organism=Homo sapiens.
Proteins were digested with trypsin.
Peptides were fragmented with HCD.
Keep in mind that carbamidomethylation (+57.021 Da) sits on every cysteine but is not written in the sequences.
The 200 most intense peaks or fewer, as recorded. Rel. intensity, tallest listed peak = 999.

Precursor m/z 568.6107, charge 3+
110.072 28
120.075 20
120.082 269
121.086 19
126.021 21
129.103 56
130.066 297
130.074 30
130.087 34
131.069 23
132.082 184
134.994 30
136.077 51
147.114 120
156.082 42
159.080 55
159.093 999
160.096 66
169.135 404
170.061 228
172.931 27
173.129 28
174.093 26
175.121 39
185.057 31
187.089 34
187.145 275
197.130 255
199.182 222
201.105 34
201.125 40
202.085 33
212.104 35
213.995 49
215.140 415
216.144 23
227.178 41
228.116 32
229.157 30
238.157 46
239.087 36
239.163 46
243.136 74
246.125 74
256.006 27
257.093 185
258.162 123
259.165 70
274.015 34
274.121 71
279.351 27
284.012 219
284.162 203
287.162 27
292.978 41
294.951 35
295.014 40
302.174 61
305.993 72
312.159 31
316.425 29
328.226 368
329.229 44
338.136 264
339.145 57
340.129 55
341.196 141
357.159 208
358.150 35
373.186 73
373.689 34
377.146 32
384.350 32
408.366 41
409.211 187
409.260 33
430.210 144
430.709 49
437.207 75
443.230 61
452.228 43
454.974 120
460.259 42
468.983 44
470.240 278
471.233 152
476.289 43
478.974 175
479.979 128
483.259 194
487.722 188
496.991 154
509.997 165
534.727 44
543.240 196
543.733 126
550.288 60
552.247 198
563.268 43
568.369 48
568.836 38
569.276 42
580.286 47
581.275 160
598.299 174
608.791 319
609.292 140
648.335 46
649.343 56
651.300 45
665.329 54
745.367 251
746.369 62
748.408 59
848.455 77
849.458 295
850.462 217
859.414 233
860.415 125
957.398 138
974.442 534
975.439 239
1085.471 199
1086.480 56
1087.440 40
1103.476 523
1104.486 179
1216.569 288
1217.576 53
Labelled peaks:
- 147.11: y1
- 341.20: y3
- 470.24: y4
- 598.30: y5
- 745.37: y6
- 373.19: y6 2+
- 859.41: y7
- 430.21: y7 2+
- 974.44: y8
- 487.72: y8 2+
- 1103.48: y9
- 552.25: y9 2+
- 1216.57: y10
- 608.79: y10 2+
- 665.33: y11 2+
- 274.12: b2
- 129.10: y1-H2O
- 130.09: y1-NH3
- 452.23: y4-H2O
- 580.29: y5-H2O
- 581.28: y5-NH3
- 1085.47: y9-H2O
- 543.24: y9-H2O 2+
- 543.73: y9-NH3 2+
- 357.16: b3-H2O
- 246.13: a2
- 187.15: int TI-CO
- 197.13: int TI-H2O
- 199.18: int II-CO
- 215.14: int TI
- 227.18: int II
- 243.14: int IE
- 284.16: int STI-H2O
- 302.17: int STI
- 328.23: int TII
- 377.15: int N[Deamidated]NF
- 110.07: Imm-H
- 120.08: Imm-F
- 159.09: Imm-W
- 121.09: Imm-F iso1
- 160.10: Imm-W iso1
- 216.14: int TI iso1
- 329.23: int TII iso1
- 373.69: y6 2+ iso1
- 430.71: y7 2+ iso1
- 609.29: y10 2+ iso1
- 746.37: y6 iso1
- 860.42: y7 iso1
- 975.44: y8 iso1
- 1086.48: y9-H2O iso1
- 1104.49: y9 iso1
- 1217.58: y10 iso1
Top hit: WSTIIEN[Deamidated]NFQEGHK [98%]
Modified residues: deamidation on N7 | Formula: C76H110N20O25 | Calculated monoisotopic mass: 1702.7951 Da | Mass error: +8.9 ppm | Matched intensity: 59% | Bonds covered: 11 of 13 | Protein's organism: Homo sapiens